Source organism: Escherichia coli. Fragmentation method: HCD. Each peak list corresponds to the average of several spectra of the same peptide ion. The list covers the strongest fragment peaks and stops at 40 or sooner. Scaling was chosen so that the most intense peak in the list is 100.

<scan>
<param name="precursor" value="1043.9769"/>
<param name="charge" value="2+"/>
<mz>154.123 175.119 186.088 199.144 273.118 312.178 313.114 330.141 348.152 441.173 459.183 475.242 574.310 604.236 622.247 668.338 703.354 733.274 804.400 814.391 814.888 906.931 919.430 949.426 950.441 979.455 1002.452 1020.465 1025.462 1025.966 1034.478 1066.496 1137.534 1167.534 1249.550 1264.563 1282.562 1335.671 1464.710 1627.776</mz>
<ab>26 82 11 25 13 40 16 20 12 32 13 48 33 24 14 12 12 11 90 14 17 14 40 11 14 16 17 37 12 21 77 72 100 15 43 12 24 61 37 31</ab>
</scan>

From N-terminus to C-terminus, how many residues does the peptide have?
A total of 17 residues.

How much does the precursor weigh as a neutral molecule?
The expression (m/z − 1.00728) × 2 evaluates to 2085.939 Da.

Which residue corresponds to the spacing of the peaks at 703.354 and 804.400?
A residue mass of 101.048, that of threonine (T), matches the observed gap of 101.046.

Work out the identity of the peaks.
mz,ion
175.12,y1
186.09,internal GQ
273.12,internal SGQ
312.18,y2
313.11,b4-H2O
330.14,internal GSGQ
441.17,b5-H2O
459.18,b5
475.24,y3
574.31,y4
604.24,b6-H2O
622.25,b6
703.35,y5
733.27,b7-H2O
804.40,y6
814.89,y12++
919.43,y7
979.46,y16++
1066.50,y8
1137.53,y9

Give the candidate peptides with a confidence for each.
EGSGQYEK[Propionamide]AFDTEVYHR
Confidence: near certain